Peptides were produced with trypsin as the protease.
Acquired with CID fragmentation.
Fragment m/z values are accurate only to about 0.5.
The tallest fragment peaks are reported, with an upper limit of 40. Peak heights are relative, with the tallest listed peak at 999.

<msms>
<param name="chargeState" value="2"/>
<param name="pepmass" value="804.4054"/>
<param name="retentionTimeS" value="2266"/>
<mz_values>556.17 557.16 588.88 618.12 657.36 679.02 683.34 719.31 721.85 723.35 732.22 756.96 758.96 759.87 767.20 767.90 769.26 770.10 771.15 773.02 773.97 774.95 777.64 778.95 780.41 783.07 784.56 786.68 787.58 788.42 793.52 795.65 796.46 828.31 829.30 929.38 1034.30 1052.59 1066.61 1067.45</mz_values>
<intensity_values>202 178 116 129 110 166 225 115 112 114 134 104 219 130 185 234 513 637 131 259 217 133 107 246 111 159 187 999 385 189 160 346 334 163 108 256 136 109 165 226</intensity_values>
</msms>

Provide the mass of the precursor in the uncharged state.
Taking the proton mass 1.00728 off the m/z and then multiplying by 2 gives 1606.796 Da.

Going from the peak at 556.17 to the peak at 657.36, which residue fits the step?
A residue mass of 101.05, that of threonine (T), matches the observed gap of 101.19.

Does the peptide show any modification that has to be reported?
Yes, the following: carbamidomethylation on the N-terminus.

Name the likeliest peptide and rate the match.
{"[+57.0215]-NALWHTGNTPGQVR": 0.85, "something else": 0.15}

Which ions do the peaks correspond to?
795.65 is p-H2O^2+; 929.38 is y9; 683.34 is y12^2+; 556.17 is y5; 828.31 is y8; 1034.30 is b9-H2O; 780.41 is b6; 657.36 is y6; 829.30 is y8 iso1

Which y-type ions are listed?
y5, y6, y8, y9 and y12.

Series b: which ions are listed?
b6.

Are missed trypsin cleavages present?
No missed cleavages.

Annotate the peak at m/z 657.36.
The annotation at m/z 657.36 is y6, which stands for the last 6 residues (TPGQVR), charge 1+.